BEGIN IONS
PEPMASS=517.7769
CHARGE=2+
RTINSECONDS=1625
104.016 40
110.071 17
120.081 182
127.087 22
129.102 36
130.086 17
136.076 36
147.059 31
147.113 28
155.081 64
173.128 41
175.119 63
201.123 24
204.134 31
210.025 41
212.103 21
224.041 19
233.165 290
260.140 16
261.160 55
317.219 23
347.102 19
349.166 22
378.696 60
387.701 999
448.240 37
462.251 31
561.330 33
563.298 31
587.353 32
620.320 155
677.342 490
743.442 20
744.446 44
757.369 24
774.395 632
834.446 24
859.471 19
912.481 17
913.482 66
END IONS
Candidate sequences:
- FLPGGTLC[Propionamide]R, 90%
PTMs: propionamide on C8; Formula: C46H75N13O12S; Theoretical neutral mass: 1033.5379 Da; Intensity explained: 82%; Bonds covered: 7 of 8; Measured neutral mass: 1033.539 Da; Order not shown by the fragments: F1-L2
Explained peaks: 387.70 is y7++; 774.40 is y7+; 677.34 is y6+; 233.17 is a2+; 120.08 is F immonium; 620.32 is y5+; 155.08 is internal-PG; 175.12 is y1+; 378.70 is y7-H2O++; 261.16 is b2+; 462.25 is y3+; 563.30 is y4+; 757.37 is y7-NH3+; 349.17 is y2+; 127.09 is internal-PG-CO; 212.10 is internal-PGG

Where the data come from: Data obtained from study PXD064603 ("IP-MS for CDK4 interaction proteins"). The sample analysed here came from Homo sapiens. Sample details: strain: HEK-293T; material: cells; genotype: Flag-CDK4 overexpression; treatment: anti-Flag immunoprecipitation; time: 48 h after transfection; extract: Flag M2-agarose pull-down, SDS-PAGE. The digest was prepared with trypsin. For these measurements the instrument was Orbitrap Fusion Lumos and fragmentation was done by HCD.